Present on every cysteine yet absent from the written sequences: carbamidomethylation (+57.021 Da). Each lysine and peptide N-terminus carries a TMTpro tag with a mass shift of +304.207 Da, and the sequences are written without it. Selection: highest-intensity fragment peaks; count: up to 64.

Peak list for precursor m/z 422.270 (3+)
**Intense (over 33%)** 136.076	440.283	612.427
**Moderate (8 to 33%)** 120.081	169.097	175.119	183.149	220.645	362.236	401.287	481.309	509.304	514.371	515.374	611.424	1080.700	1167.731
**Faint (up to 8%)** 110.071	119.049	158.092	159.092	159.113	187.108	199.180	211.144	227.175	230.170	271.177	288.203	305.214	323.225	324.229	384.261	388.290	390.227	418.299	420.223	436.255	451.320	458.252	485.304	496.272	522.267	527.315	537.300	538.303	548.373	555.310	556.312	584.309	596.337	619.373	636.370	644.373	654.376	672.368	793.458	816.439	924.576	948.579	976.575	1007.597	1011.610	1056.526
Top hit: VSYPLLIR
Confidence: firm
PTMs: only the fixed ones; Theoretical neutral mass: 1263.7875 Da; Bond coverage: 5 of 7; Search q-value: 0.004; Protein: Contactin-associated protein 1 (Cntnap1, P97846); Position in protein: 471-478
Fragment matches:
136.076	imm(Y)
158.092	y1-NH3
175.119	y1
271.177	y2-NH3
288.203	y2
305.214	intact tag
324.229	int. PLL
384.261	y3-NH3
401.287	y3
514.371	y4
611.424	y5
636.370	b3-H2O
654.376	b3

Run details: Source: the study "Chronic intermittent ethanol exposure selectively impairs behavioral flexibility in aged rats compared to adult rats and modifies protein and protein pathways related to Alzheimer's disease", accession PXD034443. Sample from Rattus norvegicus. Protein digestion was performed with trypsin. Acquisition was done on Q Exactive HF.